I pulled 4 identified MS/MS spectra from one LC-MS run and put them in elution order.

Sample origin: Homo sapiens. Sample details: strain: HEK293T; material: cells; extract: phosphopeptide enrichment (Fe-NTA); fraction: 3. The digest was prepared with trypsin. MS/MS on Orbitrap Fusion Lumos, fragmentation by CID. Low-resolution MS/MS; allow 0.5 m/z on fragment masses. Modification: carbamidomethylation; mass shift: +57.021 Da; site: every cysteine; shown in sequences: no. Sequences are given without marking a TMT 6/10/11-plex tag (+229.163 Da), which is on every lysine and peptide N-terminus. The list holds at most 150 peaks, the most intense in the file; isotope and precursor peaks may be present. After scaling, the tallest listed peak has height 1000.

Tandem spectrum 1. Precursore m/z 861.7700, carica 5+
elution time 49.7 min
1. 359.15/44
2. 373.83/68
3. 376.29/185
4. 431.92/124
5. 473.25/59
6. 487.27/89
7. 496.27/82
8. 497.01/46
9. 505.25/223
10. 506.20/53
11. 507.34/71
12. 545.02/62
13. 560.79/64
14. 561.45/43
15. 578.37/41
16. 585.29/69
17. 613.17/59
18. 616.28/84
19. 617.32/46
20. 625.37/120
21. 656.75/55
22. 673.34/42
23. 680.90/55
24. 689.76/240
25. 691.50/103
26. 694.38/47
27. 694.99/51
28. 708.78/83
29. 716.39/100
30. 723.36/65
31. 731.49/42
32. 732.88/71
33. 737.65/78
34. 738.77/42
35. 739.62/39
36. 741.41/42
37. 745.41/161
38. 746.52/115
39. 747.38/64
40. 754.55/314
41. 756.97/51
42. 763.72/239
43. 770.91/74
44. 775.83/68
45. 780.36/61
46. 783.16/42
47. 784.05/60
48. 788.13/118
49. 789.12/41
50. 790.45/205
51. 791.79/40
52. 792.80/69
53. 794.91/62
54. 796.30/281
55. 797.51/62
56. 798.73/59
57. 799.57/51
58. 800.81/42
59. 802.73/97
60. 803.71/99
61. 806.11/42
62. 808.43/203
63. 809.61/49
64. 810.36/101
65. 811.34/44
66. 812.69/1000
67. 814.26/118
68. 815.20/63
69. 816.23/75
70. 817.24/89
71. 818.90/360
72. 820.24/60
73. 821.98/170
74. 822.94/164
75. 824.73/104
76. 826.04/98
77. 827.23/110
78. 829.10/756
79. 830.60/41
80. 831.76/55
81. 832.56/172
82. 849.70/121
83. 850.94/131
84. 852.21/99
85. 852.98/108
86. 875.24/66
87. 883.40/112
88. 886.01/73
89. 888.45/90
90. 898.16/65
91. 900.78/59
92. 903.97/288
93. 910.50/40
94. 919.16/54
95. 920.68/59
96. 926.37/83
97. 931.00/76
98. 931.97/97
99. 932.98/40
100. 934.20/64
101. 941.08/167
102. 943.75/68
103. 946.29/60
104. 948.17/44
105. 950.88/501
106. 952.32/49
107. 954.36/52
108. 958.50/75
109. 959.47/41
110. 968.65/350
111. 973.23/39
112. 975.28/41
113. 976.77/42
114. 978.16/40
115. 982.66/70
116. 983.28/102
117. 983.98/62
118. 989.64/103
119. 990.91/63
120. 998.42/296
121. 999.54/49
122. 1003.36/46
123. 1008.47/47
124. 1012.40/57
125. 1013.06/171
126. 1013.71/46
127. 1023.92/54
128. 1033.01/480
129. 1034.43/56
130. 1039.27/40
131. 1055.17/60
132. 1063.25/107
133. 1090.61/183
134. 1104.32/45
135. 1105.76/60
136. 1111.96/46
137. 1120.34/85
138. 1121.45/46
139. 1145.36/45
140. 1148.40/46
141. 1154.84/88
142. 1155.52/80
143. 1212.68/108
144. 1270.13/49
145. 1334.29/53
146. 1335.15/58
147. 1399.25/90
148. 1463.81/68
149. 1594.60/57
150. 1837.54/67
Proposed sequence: EPEMPGPREES[Phospho]EEEEDEDDEEEEEEEKEK selected as M+1
Match probability: 0.99
Backbone bonds with an ion: 17 of 28
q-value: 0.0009
Neutral mass: 4303.814 Da (M+1 peak)
Peak assignments: 376.29 y1, 431.92 y3^2, 487.27 y2-H2O, 496.27 y4^2, 505.25 y2, 506.20 y2 iso1, 585.29 b3, 625.37 y6^2, 691.50 b10^2, 716.39 b4, 754.55 y8^2, 790.45 b12-H3PO4^2 or y15^3, 818.90 y9^2, 883.40 y10^2, 903.97 b13^2, 941.08 y11^2, 968.65 b14^2, 983.98 b15-H3PO4^2, 998.42 y12^2, 1033.01 b15^2, 1063.25 y13^2, 1090.61 b16^2, 1120.34 y14^2 or y5, 1154.84 b17^2, 1212.68 b18^2, 1270.13 b19^2, 1399.25 b21^2

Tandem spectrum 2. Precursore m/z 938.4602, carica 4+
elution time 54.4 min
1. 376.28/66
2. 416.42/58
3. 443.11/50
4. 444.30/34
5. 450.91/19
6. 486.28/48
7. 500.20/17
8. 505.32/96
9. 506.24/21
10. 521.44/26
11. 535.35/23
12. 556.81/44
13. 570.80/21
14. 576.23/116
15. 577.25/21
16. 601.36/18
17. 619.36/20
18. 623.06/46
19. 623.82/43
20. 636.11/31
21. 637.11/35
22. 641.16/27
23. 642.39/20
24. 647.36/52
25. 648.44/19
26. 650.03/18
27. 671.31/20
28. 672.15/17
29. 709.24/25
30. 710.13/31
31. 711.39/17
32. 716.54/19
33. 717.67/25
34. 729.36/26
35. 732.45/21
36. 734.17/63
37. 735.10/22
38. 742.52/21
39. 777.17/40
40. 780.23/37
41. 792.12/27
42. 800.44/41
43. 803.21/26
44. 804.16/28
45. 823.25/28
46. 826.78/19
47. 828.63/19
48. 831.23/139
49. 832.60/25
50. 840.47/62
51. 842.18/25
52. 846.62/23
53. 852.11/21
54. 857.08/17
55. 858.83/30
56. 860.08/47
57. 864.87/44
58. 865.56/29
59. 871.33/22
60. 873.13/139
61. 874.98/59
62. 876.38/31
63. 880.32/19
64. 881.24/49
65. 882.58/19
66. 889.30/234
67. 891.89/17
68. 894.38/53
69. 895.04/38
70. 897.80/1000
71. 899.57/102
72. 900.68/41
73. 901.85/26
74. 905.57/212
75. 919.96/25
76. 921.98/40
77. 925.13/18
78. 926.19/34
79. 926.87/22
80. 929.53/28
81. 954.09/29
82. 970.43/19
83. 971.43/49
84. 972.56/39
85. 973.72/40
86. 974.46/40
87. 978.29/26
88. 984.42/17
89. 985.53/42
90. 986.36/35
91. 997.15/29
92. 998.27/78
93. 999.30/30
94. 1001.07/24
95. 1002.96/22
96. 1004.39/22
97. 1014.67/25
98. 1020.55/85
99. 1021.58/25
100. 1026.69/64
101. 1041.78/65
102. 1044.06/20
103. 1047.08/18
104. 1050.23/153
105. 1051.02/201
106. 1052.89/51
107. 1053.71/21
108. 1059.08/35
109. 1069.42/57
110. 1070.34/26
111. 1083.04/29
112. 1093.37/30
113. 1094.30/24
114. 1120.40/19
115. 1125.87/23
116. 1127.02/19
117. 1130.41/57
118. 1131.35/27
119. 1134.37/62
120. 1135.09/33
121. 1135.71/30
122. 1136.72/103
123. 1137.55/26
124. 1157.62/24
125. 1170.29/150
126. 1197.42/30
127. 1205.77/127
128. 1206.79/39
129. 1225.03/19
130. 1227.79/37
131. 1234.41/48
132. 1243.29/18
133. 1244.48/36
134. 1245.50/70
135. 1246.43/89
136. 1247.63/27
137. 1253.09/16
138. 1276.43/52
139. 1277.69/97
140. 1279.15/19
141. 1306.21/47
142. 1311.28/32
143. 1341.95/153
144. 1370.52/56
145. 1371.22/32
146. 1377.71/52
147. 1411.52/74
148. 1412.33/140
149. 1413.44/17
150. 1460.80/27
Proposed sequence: EELQAN[Deamidated]GSAPAADKEEPAAAGSGAAS[Phospho]PSAAEK
Match probability: 0.90
Backbone bonds with an ion: 13 of 31
Neutral mass: 3749.812 Da
Peak assignments: 505.32 y2, 506.24 y2 iso1, 576.23 y3, 577.25 y3 iso1, 647.36 y4, 648.44 y4 iso1, 800.44 b5, 831.23 y6, 897.80 y24^3, 971.43 y8-H3PO4, 972.56 y8-H3PO4 iso1, 998.27 y7, 999.30 y7 iso1, 1050.23 b16^2, 1069.42 y8, 1070.34 y8 iso1, 1130.41 b9, 1131.35 b9 iso1, 1170.29 b19^2, 1197.42 y10, 1205.77 b20^2, 1277.69 b22^2, 1341.95 b24^2, 1411.52 b26-H3PO4^2, 1412.33 y13, 1413.44 y13 iso1

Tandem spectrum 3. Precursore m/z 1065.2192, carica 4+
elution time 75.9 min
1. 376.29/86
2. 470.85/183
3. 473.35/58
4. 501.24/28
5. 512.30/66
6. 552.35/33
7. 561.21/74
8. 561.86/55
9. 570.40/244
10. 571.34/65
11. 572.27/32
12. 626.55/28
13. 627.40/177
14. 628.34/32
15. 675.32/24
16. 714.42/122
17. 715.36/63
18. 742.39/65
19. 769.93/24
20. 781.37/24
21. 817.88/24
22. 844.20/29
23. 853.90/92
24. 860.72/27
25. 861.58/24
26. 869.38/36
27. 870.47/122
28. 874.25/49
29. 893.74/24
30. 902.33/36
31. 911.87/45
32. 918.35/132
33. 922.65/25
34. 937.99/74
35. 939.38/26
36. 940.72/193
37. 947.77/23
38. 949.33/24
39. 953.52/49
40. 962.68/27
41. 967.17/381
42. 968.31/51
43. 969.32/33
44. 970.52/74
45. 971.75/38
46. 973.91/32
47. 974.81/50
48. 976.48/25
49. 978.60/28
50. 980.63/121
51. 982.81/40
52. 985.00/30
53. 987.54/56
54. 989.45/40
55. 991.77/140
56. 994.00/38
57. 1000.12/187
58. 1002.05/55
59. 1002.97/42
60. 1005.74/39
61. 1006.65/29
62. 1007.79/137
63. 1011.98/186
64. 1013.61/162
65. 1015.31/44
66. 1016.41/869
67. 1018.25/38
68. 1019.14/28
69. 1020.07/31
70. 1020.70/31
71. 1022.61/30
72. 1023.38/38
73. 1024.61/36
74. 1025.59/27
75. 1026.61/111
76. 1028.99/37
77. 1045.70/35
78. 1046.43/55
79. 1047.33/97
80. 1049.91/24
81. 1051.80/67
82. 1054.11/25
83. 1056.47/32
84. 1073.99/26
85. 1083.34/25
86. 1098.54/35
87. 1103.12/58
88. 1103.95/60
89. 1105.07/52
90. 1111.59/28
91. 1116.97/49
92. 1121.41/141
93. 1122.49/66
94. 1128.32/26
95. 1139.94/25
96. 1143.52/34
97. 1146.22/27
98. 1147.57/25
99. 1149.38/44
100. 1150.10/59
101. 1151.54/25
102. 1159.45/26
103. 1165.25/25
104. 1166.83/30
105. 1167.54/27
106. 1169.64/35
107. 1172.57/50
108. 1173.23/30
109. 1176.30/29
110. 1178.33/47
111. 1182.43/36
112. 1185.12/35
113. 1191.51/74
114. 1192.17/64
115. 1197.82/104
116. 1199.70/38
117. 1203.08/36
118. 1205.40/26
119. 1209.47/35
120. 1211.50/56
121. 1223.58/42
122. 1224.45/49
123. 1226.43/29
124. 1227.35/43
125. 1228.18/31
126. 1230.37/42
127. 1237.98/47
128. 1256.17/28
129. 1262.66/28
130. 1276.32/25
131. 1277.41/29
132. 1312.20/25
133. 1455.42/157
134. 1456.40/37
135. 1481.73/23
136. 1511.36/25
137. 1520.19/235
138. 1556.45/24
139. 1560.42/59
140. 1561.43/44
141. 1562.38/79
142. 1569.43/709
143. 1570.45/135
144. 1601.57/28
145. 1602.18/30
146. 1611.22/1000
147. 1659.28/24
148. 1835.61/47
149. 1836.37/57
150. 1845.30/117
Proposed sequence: EAAAGIQWS[Phospho]EEET[Phospho]EDEEEEKEVT[Phospho]PESGPPK
Match probability: 0.90
Backbone bonds with an ion: 15 of 29
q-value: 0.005
Neutral mass: 4256.848 Da
Peak assignments: 376.29 y1, 470.85 y7^2, 501.24 b3, 570.40 y3, 571.34 y3 iso1, 627.40 y4, 628.34 y4 iso1, 714.42 y5, 715.36 y5 iso1, 742.39 b6, 853.90 y11^2, 870.47 b7, 918.35 y12^2, 1056.47 b8, 1121.41 y8, 1122.49 y8 iso1, 1185.12 y17-H3PO4^2, 1223.58 b9, 1455.42 b20^2, 1481.73 b11, 1569.43 b22^2, 1659.28 b24-H3PO4^2

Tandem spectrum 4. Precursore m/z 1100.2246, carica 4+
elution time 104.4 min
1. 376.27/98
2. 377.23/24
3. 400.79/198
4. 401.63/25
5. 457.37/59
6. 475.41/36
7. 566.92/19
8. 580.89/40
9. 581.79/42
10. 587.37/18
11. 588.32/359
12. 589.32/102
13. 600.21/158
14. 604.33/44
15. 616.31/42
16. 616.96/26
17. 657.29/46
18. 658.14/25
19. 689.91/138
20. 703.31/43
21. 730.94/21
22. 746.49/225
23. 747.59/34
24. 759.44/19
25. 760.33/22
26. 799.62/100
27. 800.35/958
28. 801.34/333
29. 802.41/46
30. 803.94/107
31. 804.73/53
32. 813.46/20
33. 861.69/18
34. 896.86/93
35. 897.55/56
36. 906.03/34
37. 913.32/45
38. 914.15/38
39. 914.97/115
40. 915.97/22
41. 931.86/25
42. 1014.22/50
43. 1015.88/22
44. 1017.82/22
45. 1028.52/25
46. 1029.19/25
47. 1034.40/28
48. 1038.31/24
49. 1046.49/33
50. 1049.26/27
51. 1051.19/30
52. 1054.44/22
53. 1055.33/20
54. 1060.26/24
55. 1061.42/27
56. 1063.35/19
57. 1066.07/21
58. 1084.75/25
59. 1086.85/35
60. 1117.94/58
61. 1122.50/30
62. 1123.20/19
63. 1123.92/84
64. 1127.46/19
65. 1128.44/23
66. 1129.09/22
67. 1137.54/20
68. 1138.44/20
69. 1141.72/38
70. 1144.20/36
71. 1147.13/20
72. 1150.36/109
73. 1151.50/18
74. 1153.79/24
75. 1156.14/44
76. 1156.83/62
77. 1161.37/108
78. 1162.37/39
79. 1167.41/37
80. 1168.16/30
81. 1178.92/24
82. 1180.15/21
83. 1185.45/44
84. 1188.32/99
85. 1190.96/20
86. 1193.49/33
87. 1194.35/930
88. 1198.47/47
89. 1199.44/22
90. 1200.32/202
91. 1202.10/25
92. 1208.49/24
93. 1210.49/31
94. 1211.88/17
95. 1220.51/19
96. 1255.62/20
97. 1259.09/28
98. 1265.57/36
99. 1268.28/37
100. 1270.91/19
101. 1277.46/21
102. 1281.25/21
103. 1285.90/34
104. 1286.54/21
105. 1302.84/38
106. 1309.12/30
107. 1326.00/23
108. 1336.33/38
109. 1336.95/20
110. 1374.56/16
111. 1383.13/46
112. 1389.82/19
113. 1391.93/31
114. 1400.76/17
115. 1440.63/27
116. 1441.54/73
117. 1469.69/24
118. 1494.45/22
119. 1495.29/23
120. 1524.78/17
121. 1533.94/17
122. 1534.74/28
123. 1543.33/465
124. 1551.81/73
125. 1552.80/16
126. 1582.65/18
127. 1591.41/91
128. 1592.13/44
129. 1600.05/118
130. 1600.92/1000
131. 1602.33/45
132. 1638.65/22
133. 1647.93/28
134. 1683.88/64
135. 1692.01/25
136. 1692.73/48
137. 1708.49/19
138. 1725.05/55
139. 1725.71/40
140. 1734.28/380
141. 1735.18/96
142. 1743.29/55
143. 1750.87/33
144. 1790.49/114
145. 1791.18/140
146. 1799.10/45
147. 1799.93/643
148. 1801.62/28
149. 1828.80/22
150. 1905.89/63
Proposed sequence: AKDEEEAFLDWS[Phospho]DDDDDDDDGFDPSTLPDPDK selected as M+1
Match probability: 0.99
Backbone bonds with an ion: 11 of 31
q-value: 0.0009
Neutral mass: 4396.869 Da (M+1 peak)
Peak assignments: 376.27 y1, 377.23 y1 iso1, 400.79 y5^2, 588.32 y3, 589.32 y3 iso1, 600.21 y9^2, 689.91 b8^2, 703.31 y4, 746.49 b9^2, 800.35 y5, 801.34 y5 iso1, 803.94 b10^2, 896.86 b11^2, 1046.49 b14-H3PO4^2, 1161.37 b16-H3PO4^2, 1383.13 b19^2, 1440.63 b20^2, 1600.05 b23^2 or b24-H3PO4^2, 1790.49 b27-H2O^2